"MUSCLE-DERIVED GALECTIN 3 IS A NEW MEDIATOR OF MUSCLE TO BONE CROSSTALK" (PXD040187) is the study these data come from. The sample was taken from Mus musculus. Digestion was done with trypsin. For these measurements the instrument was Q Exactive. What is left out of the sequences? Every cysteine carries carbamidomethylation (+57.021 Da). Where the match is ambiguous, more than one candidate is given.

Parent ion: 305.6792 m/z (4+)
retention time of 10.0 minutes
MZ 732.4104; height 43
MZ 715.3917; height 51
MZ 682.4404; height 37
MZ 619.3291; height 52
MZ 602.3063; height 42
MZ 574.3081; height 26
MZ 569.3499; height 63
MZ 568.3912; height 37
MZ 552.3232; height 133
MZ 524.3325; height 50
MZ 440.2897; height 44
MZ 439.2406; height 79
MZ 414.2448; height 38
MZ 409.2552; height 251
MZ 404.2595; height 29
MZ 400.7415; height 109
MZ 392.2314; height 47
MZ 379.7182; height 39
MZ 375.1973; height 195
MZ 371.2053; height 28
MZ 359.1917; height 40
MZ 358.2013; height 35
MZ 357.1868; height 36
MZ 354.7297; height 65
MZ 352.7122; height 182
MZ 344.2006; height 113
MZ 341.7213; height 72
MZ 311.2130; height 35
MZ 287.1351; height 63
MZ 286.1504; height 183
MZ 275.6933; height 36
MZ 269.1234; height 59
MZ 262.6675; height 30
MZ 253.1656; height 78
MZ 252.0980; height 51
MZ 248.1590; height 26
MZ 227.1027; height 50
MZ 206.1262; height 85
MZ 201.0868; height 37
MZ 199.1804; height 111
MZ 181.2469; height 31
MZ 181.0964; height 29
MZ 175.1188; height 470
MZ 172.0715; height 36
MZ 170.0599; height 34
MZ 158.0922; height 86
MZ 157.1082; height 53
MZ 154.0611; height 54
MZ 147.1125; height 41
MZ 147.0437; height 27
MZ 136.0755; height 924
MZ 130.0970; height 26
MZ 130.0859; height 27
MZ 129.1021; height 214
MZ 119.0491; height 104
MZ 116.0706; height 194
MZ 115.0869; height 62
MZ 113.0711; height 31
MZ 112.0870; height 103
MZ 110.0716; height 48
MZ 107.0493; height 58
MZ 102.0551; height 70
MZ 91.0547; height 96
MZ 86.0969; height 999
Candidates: {"LLRKGNYAER": 0.90}
Precursor mass error: +3.6 ppm | Intensity explained: 54% | Backbone bonds with an ion: 4 of 9 | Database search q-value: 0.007 | Observed mass: 1218.688 Da
Peaks accounted for: 86.0969 -> immonium L/I | 136.0755 -> immonium Y | 175.1188 -> y1 | 375.1973 -> y3 | 286.1504 -> y2-18 | 199.1804 -> a2 | 112.0870 -> immonium R-17 | 158.0922 -> y1-17 | 341.7213 -> b6^2+ | 102.0551 -> immonium E | 287.1351 -> y2-17 | 157.1082 -> y1-18 | 414.2448 -> b7-18^2+ | 568.3912 -> b5 | 201.0868 -> int(AE) | 682.4404 -> b6 | 275.6933 -> b5-18^2+ | 357.1868 -> y3-18 | 172.0715 -> int(GN)